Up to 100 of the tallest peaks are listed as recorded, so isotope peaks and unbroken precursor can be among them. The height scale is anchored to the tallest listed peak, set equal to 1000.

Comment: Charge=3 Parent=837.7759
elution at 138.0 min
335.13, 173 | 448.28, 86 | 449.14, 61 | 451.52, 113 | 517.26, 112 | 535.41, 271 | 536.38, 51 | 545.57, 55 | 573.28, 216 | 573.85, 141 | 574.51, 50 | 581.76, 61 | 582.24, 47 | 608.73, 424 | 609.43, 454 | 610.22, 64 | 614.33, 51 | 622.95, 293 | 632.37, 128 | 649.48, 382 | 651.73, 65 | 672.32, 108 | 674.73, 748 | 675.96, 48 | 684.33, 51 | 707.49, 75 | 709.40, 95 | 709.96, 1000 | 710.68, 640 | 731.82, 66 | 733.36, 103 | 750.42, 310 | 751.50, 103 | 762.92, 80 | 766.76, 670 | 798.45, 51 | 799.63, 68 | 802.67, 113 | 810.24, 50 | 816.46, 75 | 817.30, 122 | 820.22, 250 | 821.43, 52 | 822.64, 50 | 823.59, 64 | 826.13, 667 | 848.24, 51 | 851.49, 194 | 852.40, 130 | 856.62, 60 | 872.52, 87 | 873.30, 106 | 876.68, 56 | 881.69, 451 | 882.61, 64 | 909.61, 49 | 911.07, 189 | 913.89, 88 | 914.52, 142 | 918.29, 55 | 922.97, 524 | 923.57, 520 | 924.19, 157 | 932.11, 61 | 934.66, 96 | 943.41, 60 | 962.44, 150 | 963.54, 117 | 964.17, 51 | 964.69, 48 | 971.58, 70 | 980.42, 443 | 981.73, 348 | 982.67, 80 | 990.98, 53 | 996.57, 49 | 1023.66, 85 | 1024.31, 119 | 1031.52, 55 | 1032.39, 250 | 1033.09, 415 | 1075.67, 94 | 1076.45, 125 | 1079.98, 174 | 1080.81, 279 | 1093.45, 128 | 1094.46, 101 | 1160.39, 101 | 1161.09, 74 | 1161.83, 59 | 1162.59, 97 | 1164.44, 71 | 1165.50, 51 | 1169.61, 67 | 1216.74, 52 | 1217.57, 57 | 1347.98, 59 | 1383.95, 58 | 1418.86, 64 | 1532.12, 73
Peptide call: (tmtpro)-TLTSPLDLAMALETTNSLC(cam)R
Reliability: near certain
Competing matches: nothing close
Molecular formula: C100[13C]7H184N26[15N]2O36S2 | Error: +0.5 ppm | Backbone bonds with an ion: 11 of 19 | Organism: Mus musculus | Observed mass: 2510.306 Da | Stretches of unproven order: T1-S4, P5-A9, C19-R20
Peak assignments: 335.13 y2, 448.28 y3, 517.26 y4-H2O or b7++, 535.41 y4, 536.38 y4 isotope, 632.37 y5-NH3, 649.48 y5, 674.73 b10++, 707.49 b4, 709.96 b11++, 733.36 y6-NH3, 750.42 y6, 751.50 y6 isotope, 766.76 b12++, 851.49 y7, 852.40 y7 isotope, 872.52 b14-H2O++, 881.69 b14++, 922.97 b15-H2O++, 932.11 b15++, 962.44 y8-H2O, 963.54 y8-H2O isotope, 980.42 y8, 1023.66 b17-H2O++, 1075.67 y9-H2O, 1093.45 y9, 1094.46 y9 isotope, 1160.39 b19-H2O++, 1216.74 b9, 1347.98 b10, 1418.86 b11, 1532.12 b12

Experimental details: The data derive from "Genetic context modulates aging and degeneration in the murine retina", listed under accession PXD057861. Origin (species): Mus musculus. Experimental condition: material: retina; mixed conditions: nine mouse strains at 4, 12 and 18 months, both sexes, plus pooled carrier channel. Enzymatic digestion was performed using trypsin. Fragmentation: CID; instrument: Orbitrap Eclipse. Low-resolution MS/MS; allow 0.5 m/z on fragment masses.